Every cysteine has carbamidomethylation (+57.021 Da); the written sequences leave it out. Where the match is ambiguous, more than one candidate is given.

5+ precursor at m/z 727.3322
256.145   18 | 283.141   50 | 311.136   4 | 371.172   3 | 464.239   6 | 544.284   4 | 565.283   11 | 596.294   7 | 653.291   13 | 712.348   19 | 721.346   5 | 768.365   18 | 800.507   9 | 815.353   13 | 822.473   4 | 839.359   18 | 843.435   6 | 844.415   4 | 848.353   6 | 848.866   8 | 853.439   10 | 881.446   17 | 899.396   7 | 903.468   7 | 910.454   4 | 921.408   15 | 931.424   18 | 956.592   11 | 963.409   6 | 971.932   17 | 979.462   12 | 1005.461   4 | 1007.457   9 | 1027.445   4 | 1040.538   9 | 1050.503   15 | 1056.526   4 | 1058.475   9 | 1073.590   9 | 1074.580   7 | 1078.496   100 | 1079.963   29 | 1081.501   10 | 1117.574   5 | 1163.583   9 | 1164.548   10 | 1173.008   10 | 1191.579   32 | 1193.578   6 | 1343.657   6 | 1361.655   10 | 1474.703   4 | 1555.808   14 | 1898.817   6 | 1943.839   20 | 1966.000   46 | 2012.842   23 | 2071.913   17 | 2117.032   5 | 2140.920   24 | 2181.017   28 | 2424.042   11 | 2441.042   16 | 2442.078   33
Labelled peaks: y4 464.239 | y5 565.283 | y5++ 283.141 | y6 712.348 | y10 1056.526 | y17++ 921.408 | y18++ 971.932 | y19 2071.913 | y20++ 1079.963 | y21++ 1173.008 | y22 2442.078 | b2 311.136 | b6 839.359 | b8 1007.457 | b9 1078.496 | b10 1191.579 | b10++ 596.294 | b12 1474.703 | y12-NH3++ 653.291 | y15-NH3++ 848.866 | y18-NH3++ 963.409 | y19-H2O++ 1027.445 | y20-H2O 2140.920 | y22-H2O 2424.042 | a8 979.462 | a9 1050.503 | a10 1163.583 | internal-PWS 371.172
Candidates, best first: {"FYQERDPAAIPWSETGAEYVVESTGVFTTTDK, carrying a calcium ion in place of two protons (+37.947 Da) at an undetermined site": "40%", "anything else": "60%"}
Neutral mass: 3631.625 Da

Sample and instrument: The sample was obtained from Verticillium dahliae JR2. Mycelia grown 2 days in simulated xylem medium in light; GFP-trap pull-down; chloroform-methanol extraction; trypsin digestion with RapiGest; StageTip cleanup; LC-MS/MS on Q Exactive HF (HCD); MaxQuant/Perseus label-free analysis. Recorded for this sample: strain: JR2; material: mycelium; medium: simulated xylem medium; time: 2 days; extract: GFP pull-down eluate. Protein digestion was performed with trypsin. Instrument | Q Exactive HF. These are deconvoluted peaks, so an ion of higher charge, the precursor included, can appear at its 1+ m/z.